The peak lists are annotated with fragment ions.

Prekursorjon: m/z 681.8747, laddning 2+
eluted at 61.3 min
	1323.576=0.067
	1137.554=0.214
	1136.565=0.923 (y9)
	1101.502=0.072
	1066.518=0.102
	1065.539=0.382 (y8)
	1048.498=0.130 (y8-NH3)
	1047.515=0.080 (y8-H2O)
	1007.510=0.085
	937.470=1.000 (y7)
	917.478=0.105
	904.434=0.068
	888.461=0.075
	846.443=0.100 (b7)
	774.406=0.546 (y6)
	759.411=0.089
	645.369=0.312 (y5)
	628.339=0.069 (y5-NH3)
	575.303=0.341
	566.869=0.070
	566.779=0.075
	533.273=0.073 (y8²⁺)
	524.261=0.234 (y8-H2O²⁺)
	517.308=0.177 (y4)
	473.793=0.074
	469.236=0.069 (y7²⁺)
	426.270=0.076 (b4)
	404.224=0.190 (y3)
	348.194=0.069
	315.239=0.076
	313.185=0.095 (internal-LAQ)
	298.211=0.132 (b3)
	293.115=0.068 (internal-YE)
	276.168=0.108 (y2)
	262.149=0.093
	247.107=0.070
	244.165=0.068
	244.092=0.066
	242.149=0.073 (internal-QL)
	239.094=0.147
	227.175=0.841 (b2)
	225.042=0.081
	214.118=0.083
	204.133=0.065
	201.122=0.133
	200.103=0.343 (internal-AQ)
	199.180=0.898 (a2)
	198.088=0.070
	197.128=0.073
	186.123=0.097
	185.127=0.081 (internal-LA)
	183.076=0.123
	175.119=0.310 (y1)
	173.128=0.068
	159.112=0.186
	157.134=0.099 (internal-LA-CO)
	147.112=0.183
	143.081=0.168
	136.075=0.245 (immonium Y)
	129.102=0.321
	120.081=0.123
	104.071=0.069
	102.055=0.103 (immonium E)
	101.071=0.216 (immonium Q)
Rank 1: LLAQYEQLQTR (confidence 99%)
Modifications: none | Molecular formula: C60H99N17O19 | Error: +3.3 ppm | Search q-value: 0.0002 | Residues the ladder does not order: none

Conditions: Derived from Marchantia polymorpha. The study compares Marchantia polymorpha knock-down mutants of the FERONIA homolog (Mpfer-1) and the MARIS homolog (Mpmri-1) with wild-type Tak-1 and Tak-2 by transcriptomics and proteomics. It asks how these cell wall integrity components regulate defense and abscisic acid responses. Experimental condition: run type: fraction series; material: thallus with rhizoids; pooled conditions: Tak-1, Tak-2, Mpfer-1, Mpmri-1; extract: strong cation exchange fractionation; fraction: SCX fraction 6. Cleaved with trypsin. MS instrument: Q Exactive Plus | fragmentation: HCD.